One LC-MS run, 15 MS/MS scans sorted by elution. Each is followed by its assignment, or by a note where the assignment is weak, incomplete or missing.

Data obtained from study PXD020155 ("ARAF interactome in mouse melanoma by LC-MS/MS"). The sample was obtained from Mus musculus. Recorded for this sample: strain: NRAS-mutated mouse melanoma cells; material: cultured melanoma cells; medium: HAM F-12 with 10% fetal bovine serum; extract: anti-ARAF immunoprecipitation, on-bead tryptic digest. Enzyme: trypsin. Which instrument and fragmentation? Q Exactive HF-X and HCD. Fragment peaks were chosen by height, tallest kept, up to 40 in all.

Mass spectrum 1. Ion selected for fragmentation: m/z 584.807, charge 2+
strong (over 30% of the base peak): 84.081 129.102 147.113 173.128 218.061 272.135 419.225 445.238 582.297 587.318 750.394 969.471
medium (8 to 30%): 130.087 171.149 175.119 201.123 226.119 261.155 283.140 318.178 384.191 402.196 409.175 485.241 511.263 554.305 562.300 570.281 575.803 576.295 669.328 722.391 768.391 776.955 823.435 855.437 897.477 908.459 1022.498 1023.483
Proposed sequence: RDPAAAPATGNK [0.99]
Modified residues: none
Formula: C48H81N17O17
Specificity: one end was not made by the enzyme
Peak identities: imm(K-NH3) 84.081, y1-H2O 129.102, y1-NH3 130.087, y1 147.113, y2 261.155, b2 272.135, b6-NH3++ 283.140, y3 318.178, y4-NH3 402.196, y4 419.225, b5 511.263, a6 554.305, p-H2O++ 575.803, p-NH3++ 576.295, b6 582.297, y6 587.318, a8 722.391, b8 750.394, y10 897.477, b10 908.459, b11 1022.498

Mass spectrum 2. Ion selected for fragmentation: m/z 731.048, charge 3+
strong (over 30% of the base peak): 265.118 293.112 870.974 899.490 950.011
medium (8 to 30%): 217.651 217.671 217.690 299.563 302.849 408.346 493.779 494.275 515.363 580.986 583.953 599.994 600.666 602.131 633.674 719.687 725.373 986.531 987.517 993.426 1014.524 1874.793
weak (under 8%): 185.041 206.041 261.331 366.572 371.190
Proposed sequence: YETGPGGTSR[Methyl]GKPAMGDVLRK [0.30]; YETGPGGTSRGK[Methyl]PAMGDVLRK [0.10]
Positional isomers that this scan does not fully resolve.
Peak identities (best match): a2 265.118, b2 293.112, y9++ 493.779, y4 515.363, y18+++ 599.994, y19+++ 633.674, p-NH3+++ 725.373, y17++ 870.974, y18++ 899.490, y19++ 950.011, y9 986.531, y20++ 1014.524

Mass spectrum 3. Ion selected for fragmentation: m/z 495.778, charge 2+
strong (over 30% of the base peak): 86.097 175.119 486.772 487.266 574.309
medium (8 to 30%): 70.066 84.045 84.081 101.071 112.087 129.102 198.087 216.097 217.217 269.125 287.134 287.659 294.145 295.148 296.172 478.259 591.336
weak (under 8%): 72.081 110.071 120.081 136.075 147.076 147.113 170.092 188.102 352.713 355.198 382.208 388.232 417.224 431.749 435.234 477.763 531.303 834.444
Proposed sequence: QSALPYRR [0.99]
Modified residues: none
Formula: C43H71N15O12
Protein: Small ribosomal subunit protein uS15 (Rps13, P62301)
Specificity: one end was not made by the enzyme
Peak identities: imm(P) 70.066, imm(Q-NH3) 84.045, imm(L/I) 86.097, a1 101.071, imm(R-NH3) 112.087, imm(Y) 136.075, y1 175.119, a2 188.102, b2-H2O 198.087, b2 216.097, b3-H2O 269.125, b3 287.134, y4-NH3++ 287.659, y4++ 296.172, y5++ 352.713, b4-H2O 382.208, y6++ 388.232, int PYR 417.224, y7++ 431.749, p-H2O++ 486.772, p-NH3++ 487.266, y4-NH3 574.309, y4 591.336

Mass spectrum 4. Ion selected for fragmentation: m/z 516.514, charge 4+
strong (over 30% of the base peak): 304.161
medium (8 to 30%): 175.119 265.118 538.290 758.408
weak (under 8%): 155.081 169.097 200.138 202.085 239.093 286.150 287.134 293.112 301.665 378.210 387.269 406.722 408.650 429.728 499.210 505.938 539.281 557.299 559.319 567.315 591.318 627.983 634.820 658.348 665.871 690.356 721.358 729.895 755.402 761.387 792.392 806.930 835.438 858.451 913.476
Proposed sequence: YETGPGGTSR[Methyl]GKPAMGDVLR [0.65]; YETGPGGTSRGK[Methyl]PAMGDVLR [0.20]
Positional isomers that this scan does not fully resolve.
Protein: FMR1-interacting protein NUFIP2 (Nufip2, Q5F2E7)
Peak identities (best match): int GP 155.081, int PA 169.097, y1 175.119, a2 265.118, b2 293.112, y3 387.269, y8++ 429.728, y15+++ 505.938, y16+++ 538.290, y17+++ 557.299, y5 559.319, y6 690.356, y14++ 729.895, y15++ 758.408, y7 761.387, y16++ 806.930, y17++ 835.438, y8 858.451

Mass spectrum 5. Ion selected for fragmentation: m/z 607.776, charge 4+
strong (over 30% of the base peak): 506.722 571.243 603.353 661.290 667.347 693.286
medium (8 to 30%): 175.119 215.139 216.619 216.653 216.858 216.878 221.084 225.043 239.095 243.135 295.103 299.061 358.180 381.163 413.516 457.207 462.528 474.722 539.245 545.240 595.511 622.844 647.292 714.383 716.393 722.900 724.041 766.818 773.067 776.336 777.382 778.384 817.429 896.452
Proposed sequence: RRGHNEM[Dioxidation]DEPMFTQPLM[Oxidation]YK [0.20]; RRGHNEMDEPM[Dioxidation]FTQPLM[Oxidation]YK [0.15]
Positional isomers that this scan does not fully resolve.
Peak identities (best match): int PLM[Oxidation] 358.180, y3 457.207, b11+++ 462.528, b13+++ 545.240, y5-CH4SO 603.353, y5 667.347, b11++ 693.286, b12++ 766.818, y6-NH3 778.384, y7 896.452

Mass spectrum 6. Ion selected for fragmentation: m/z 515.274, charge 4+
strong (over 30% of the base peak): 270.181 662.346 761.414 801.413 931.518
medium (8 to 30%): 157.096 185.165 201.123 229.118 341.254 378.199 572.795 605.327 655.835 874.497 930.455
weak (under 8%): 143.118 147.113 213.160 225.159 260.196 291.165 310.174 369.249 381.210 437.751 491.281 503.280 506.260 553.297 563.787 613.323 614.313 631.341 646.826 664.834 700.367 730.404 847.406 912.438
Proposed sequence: RLIGRTW[Dioxidation]NDPSVQQDIK [0.35]
Peak identities: y1 147.113, y2 260.196, y4 503.280, y9-H2O++ 506.260, b9-H2O++ 563.787, b9++ 572.795, y5-H2O 613.323, y5-NH3 614.313, y5 631.341, b11-H2O++ 655.835, b11++ 664.834, y6 730.404

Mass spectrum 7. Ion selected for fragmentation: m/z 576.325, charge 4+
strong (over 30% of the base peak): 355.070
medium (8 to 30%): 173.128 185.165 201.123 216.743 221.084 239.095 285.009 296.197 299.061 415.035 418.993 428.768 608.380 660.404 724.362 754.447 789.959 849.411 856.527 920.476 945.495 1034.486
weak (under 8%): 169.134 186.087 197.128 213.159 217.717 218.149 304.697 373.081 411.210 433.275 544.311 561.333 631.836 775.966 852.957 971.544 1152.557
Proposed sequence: LSLVANPSHLEAVDPVVQGKTK [0.90]
Modified residues: none
Formula: C102H172N28O32
Protein: 2-oxoglutarate dehydrogenase-like, mitochondrial (Ogdhl, E9Q7L0)
Specificity: one end was not made by the enzyme
Peak identities: a2 173.128, b2 201.123, b3-H2O 296.197, y8++ 428.768, y4 433.275, y5-NH3 544.311, y5 561.333, y6 660.404, y16++ 852.957, y8 856.527, y18++ 945.495, y9 971.544

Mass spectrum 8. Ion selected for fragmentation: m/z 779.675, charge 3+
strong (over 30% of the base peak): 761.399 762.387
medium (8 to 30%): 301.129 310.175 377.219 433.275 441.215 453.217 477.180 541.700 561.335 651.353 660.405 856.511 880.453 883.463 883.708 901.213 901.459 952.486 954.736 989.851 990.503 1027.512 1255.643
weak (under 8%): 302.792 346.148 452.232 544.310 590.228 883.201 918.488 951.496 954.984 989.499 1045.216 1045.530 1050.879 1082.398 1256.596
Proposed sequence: RNGHN[Ammonia-loss]EM[Oxidation]DEPMFTQPLMYK [0.35]; RN[Ammonia-loss]GHNEM[Oxidation]DEPMFTQPLMYK [0.35]
Positional isomers that this scan does not fully resolve.
Peak identities (best match): y2 310.175, b6++ 346.148, y3 441.215, b8++ 477.180, b9++ 541.700, b10++ 590.228, y5 651.353, y6-NH3 762.387, y7 880.453, y8 1027.512, b9 1082.398

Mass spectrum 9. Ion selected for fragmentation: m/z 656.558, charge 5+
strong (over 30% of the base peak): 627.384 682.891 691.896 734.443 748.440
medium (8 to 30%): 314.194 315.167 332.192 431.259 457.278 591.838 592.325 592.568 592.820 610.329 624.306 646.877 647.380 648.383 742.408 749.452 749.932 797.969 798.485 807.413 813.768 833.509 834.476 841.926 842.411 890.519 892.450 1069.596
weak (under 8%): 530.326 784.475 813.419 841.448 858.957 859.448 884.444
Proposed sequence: INRVTNRNITLSLVANPSHLEAVDPVVQGK with an aluminium ion in place of three protons (+23.958 Da); the site is not settled [0.40]
Peak identities: y6++ 314.194, y3-NH3 315.167, y3 332.192, y4 431.259, y5 530.326, b10++ 591.838, y6 627.384, b11++ 648.383, b12-H2O++ 682.891, b12++ 691.896, y7 742.408, b13++ 748.440, b14++ 797.969, b22+++ 813.419, b16++ 890.519, y17++ 892.450

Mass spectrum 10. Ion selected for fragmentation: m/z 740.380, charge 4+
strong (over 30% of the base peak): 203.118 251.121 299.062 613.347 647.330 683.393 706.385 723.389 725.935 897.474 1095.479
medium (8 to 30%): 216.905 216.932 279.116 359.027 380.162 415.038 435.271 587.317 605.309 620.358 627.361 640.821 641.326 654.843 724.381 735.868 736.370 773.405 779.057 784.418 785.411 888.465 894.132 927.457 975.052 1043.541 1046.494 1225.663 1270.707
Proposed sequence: FMTLLGHSRPIW[Dioxidation]YVGRDPAAAPATGNK [0.35]
Peak identities: a2 251.121, b2 279.116, b3 380.162, y6 587.317, y7-NH3 641.326, p-H2O++++ 735.868, b12++ 736.370, y25+++ 894.132, y10 897.474, b9 1043.541

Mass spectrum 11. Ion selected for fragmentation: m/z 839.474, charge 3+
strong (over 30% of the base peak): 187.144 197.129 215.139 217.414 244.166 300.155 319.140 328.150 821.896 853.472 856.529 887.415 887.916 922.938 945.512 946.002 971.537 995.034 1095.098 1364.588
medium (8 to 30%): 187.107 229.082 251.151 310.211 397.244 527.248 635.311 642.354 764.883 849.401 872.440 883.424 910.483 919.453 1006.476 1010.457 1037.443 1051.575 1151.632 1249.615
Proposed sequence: ITLSLVANPSHLEAVDPVVQGKTK [0.90]
Modified residues: none
Formula: C112H190N30O35
Protein: 2-oxoglutarate dehydrogenase-like, mitochondrial (Ogdhl, E9Q7L0)
Specificity: one end was not made by the enzyme
Peak identities: a2 187.144, b2-H2O 197.129, b2 215.139, int EAV 300.155, b3-H2O 310.211, b4-H2O 397.244, int PSHLEA 635.311, y8 856.529, y18++ 945.512, y9 971.537, y19++ 995.034, y20++ 1051.575, y21++ 1095.098, y22++ 1151.632

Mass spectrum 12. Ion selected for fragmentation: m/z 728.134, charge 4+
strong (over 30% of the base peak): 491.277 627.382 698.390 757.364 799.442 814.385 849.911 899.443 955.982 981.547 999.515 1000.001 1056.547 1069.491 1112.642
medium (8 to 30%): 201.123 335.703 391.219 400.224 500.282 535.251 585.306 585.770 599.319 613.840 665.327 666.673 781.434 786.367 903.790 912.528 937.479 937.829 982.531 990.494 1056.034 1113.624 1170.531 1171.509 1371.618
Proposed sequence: VTNRNITLSLVANPSHLEAVDPVVQGK with a calcium ion in place of two protons (+37.947 Da); the site is not settled [0.90]
Protein: 2-oxoglutarate dehydrogenase-like, mitochondrial (Ogdhl, E9Q7L0)
Peak identities: b2 201.123, b7-H2O++ 391.219, b7++ 400.224, b9-H2O++ 491.277, b9++ 500.282, b5 585.306, y6 627.382, y12++ 665.327, b18+++ 666.673, b6 698.390, y14++ 757.364, b7-H2O 781.434, b7 799.442, y15++ 814.385, y16++ 849.911, y17++ 899.443, y25+++ 903.790, b8 912.528, y26+++ 937.479, y18++ 955.982, b9-H2O 981.547, b9-NH3 982.531, b18-H2O++ 990.494, b18++ 999.515, y20++ 1056.034, b10 1112.642

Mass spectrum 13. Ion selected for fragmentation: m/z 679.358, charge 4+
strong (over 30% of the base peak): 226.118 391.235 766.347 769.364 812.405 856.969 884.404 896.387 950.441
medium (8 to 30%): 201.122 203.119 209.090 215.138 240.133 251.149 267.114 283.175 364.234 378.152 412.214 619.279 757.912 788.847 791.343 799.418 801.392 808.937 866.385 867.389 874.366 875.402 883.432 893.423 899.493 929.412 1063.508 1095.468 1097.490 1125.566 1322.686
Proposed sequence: MVM[Oxidation]IQDGPLPTGADKPLRITGDPFK as its M+1 isotope [0.30]; M[Oxidation]VMIQDGPLPTGADKPLRITGDPFK as its M+1 isotope [0.30]
Positional isomers that this scan does not fully resolve.
Peak identities (best match): a2 203.119, b3 378.152, y3 391.235, b7 791.343, y16++ 856.969

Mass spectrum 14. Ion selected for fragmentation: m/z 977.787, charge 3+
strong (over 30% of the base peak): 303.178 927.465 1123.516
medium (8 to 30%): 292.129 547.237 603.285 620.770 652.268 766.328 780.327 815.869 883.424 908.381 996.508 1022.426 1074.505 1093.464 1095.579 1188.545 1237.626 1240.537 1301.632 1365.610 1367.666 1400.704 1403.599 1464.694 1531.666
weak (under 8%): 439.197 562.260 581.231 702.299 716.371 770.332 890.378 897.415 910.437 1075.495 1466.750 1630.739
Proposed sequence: VQEFEHINGRWSM[Oxidation]PELMPDPSAESK as its M+1 isotope [0.45]; VQEFEHINGRW[Oxidation]SMPELMPDPSAESK as its M+1 isotope [0.10]
Positional isomers that this scan does not fully resolve.
Peak identities (best match): b13++ 815.869, b7 883.424, y10 1074.505, b21-NH3++ 1240.537, b13 1630.739

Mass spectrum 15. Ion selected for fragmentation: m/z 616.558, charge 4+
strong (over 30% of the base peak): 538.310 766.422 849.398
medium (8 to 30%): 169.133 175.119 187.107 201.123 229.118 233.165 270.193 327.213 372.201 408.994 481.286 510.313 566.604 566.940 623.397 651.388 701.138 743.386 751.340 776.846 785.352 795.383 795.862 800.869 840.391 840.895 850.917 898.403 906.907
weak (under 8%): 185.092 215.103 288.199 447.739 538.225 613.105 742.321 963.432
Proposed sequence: RLGPGGLDPVEVYESLPEELQK + a calcium ion in place of two protons (+37.947 Da) (site open) [0.40]
Peak identities: int SL 201.123, int LD 229.118, b2 270.193, b3 327.213, y6++ 372.201, b5 481.286, a6 510.313, b6 538.310, a7 623.397, b7 651.388, y12-H2O++ 742.321, y6 743.386, y12++ 751.340, b8 766.422, b15-NH3++ 795.862, y13++ 800.869, y14-H2O++ 840.391, y14-NH3++ 840.895, y14++ 849.398, y15-NH3++ 898.403, y15++ 906.907